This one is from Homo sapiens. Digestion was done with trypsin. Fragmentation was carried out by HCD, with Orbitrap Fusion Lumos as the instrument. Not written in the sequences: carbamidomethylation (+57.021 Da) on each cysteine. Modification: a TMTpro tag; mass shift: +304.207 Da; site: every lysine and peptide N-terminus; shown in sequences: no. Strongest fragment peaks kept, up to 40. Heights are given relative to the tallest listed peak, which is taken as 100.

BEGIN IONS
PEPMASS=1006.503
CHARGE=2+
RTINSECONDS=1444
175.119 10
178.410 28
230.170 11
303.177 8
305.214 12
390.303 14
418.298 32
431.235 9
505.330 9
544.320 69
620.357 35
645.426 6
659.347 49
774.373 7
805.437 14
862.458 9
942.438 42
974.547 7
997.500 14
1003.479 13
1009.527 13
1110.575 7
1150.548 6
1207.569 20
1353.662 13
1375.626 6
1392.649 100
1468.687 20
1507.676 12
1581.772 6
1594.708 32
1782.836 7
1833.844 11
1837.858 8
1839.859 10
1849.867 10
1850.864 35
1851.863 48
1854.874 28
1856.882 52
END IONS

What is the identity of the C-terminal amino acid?
Arginine (R)

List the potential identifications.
{"LSDGQGFTQDDIQAGR": "high"}

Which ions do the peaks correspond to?
1392.65: y13 | 544.32: y5 | 659.35: y6 | 620.36: b3 | 418.30: b1 | 1594.71: y15 | 1468.69: b11 | 1207.57: y11 | 997.50: precursor-H2O(2+) | 390.30: a1 | 805.44: b5 | 1003.48: y9 | 1009.53: b7 | 1353.66: b10 | 305.21: cleaved tag | 1507.68: y14 | 175.12: y1 | 431.24: y4 | 862.46: b6 | 505.33: b2 | 303.18: y3 | 774.37: y7 | 1110.58: b8 | 1581.77: b12 | 1375.63: y13-NH3 | 1150.55: y10

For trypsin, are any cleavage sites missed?
There are none.